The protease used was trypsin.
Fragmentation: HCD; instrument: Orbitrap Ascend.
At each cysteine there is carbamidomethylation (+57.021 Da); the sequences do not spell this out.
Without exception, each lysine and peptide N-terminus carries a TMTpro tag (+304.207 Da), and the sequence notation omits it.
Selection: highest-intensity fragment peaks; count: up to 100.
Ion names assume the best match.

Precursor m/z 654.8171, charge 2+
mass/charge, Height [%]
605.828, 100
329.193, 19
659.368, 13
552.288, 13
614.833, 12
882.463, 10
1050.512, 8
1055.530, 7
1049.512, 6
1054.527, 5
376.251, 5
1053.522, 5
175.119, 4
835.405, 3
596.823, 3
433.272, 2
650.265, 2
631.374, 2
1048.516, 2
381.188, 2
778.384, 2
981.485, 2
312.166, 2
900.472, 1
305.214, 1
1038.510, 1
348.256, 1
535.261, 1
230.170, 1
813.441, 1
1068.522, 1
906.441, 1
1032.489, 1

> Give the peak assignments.
175.119: y_1
329.193: y_3
650.265: y_6
376.251: b_1
433.272: b_2
659.368: b_4
813.441: b_6
312.166: y_3-NH3
552.288: y_6-H3PO4
778.384: y_8-H3PO4
835.405: y_9-H3PO4
882.463: b_7-H3PO4
348.256: a_1
631.374: a_4
605.828: p-H3PO4^2
305.214: whole tag

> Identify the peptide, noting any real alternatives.
* AGPEPGS[Phospho]PGR [very high]

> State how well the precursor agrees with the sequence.
Expected m/z 654.8171; deviation +0.1 ppm.